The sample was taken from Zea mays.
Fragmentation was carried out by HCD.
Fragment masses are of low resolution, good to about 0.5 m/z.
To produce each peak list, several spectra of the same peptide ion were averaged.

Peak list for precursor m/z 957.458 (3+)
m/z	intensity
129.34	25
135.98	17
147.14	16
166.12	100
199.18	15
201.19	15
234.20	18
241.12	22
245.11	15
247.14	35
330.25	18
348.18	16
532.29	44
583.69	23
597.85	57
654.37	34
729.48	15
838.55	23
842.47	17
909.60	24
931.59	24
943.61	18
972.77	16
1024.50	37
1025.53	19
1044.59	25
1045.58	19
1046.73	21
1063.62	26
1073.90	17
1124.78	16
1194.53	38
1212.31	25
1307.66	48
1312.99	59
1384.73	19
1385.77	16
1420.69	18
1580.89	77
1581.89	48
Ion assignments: 1580.89 -> y(14) | 1312.99 -> y(23)(2+) | 1581.89 -> y(14) iso1 | 1024.50 -> y(9) | 247.14 -> b(2) | 909.60 -> y(8) | 838.55 -> y(7) | 1384.73 -> y(12) | 1025.53 -> y(9) iso1 | 234.20 -> y(2) | 330.25 -> b(3)-H2O or y(3)-NH3 | 1073.90 -> y(19)(2+) | 348.18 -> b(3) | 1385.77 -> y(12) iso1 | 147.14 -> y(1) | 972.77 -> y(17)(2+) or b(17)-H2O(2+)
Sequences that fit:
1. VM(+15.99)TTFESDLHLPVTC(+57.02)VDASEQFLSK [confident, 99%]
Modifications: oxidation on M2 and carbamidomethylation on C15
Calculated monoisotopic mass: 2869.3514 Da
Explained intensity: 40%
Cleavages seen: 10 of 24